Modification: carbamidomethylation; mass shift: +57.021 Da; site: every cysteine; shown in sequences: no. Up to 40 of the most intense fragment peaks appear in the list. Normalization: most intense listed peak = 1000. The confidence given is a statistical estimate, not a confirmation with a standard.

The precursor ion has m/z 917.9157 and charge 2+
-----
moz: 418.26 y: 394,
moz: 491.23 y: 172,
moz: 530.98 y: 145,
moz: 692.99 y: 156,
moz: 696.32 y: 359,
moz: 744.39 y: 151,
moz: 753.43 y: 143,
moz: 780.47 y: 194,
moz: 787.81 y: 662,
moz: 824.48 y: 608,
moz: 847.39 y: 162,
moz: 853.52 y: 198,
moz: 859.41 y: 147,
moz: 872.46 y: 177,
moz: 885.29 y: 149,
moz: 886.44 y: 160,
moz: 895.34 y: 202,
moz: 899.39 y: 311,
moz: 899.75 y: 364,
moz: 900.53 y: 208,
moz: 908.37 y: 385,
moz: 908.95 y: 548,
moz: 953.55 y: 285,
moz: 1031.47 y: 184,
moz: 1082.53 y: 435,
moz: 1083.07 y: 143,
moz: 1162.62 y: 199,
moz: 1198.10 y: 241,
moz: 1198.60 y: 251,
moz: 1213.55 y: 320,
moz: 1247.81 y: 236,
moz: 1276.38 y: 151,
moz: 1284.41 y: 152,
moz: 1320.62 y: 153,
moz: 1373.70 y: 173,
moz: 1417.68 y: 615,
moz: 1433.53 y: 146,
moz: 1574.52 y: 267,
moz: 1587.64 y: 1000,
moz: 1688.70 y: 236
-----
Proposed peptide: IFSNCMEEKYDAVTK 99%
Mods: only the fixed ones; Calculated monoisotopic mass: 1833.8277 Da; Precursor mass error: -5.9 ppm; Explained intensity: 55%; Protein match: Tr-type G domain-containing protein (AB1Y20_000861, A0AB34K9V7); Organism: Prymnesium parvum; Precursor neutral mass: 1833.817 Da; Order taken from the database: I1-F2, Y10-D11, A12-V13
Peak identities: 418.26 is y4+, 696.32 is y6+, 744.39 is y12++, 753.43 is b6+, 787.81 is y13++, 824.48 is y7+, 908.95 is precursor-H2O++, 953.55 is y8+, 1082.53 is y9+, 1213.55 is y10+, 1373.70 is y11+, 1417.68 is b11+, 1574.52 is y13+, 1587.64 is b13+, 1688.70 is b14+

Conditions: Material from Prymnesium parvum was analysed. Experimental condition: strain: 12B1; material: lyophilized cell pellet; extract: tryptic peptides (urea/SDS lysate). Protease: trypsin. Setup: Orbitrap Fusion, CID. The fragment scans are low resolution (about ±0.5 m/z).